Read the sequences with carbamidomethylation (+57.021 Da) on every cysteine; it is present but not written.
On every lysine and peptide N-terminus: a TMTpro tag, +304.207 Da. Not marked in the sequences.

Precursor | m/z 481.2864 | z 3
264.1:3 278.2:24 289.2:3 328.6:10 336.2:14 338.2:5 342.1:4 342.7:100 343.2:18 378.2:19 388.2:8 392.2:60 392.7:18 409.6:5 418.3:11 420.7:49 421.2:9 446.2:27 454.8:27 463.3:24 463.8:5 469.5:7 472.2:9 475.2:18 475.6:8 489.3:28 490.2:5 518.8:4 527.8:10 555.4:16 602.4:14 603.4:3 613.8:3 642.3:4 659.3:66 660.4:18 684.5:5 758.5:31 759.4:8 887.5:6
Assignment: LHEVGITVNR, confident, 99%
Mods: only the fixed ones; Monoisotopic mass: 1440.8374 Da; Precursor mass error: +0.0 ppm; Matched intensity: 70%; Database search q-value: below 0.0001; Source protein: Serine hydroxymethyltransferase (glyA, A0A291QG22); Location: 340-349; Species: Streptomyces formicae; Measured neutral mass: 1440.837 Da
Annotation: b2++ 278.2, y2 289.2, b3++ 342.7, y3 388.2, b4++ 392.2, b1 418.3, b5++ 420.7, y4-NH3 472.2, precursor-H2O+++ 475.2, y4 489.3, y4 iso1 490.2, b7-H2O++ 518.8, b7++ 527.8, b2 555.4, y5 602.4, y5 iso1 603.4, y6 659.3, y6 iso1 660.4, b3 684.5, y7 758.5, y7 iso1 759.4, y8 887.5

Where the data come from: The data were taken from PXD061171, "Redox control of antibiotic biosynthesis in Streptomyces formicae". Sample organism: Streptomyces formicae. The sample: material: whole-cell biomass; medium: SFM agar; time: 5 days growth. Protease used: trypsin. Peptides were fragmented with CID and the spectra were recorded on Orbitrap Eclipse. Fragments were measured at unit resolution, so match them within 0.5 m/z.